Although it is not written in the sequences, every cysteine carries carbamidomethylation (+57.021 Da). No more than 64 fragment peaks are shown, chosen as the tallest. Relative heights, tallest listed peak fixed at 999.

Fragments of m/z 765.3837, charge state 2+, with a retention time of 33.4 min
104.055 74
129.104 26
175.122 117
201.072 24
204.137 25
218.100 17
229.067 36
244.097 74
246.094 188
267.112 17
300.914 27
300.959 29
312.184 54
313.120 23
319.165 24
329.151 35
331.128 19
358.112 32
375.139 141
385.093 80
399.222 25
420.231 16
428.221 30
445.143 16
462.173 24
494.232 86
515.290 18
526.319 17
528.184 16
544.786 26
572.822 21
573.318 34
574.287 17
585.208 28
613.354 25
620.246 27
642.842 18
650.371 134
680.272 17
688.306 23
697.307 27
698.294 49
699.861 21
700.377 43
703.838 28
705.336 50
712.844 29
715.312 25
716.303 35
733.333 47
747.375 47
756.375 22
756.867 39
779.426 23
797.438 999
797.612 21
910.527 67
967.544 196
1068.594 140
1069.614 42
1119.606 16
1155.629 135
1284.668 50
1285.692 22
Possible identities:
  MNESTGLPSSTIHR, probability 0.99
Mods: none | Elemental formula: C62H104N20O23S | Calculated monoisotopic mass: 1528.7304 Da | Matched intensity: 73% | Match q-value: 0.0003 | Residues the ladder does not order: T11-I12
Labelled peaks: 175.122 y1 | 312.184 y2 | 526.319 y4 | 613.354 y5 | 700.377 y6 | 797.438 y7 | 399.222 y7(2+) | 910.527 y8 | 967.544 y9 | 1068.594 y10 | 1155.629 y11 | 1284.668 y12 | 642.842 y12(2+) | 699.861 y13(2+) | 246.094 b2 | 375.139 b3 | 462.173 b4 | 620.246 b6 | 733.333 b7 | 779.426 y7-H2O | 229.067 b2-NH3 | 358.112 b3-NH3 | 445.143 b4-NH3 | 715.312 b7-H2O | 716.303 b7-NH3 | 218.100 a2 | 705.336 a7 | 756.375 precursor-H2O(2+) | 756.867 precursor-NH3(2+) | 244.097 internal NE | 313.120 internal NES-H2O | 331.128 internal NES | 104.055 imm M

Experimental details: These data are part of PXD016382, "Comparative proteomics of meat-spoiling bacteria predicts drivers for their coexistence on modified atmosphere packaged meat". The digest was prepared with trypsin. The peptide ions were fragmented by HCD; the mass spectrometer was Q Exactive HF-X.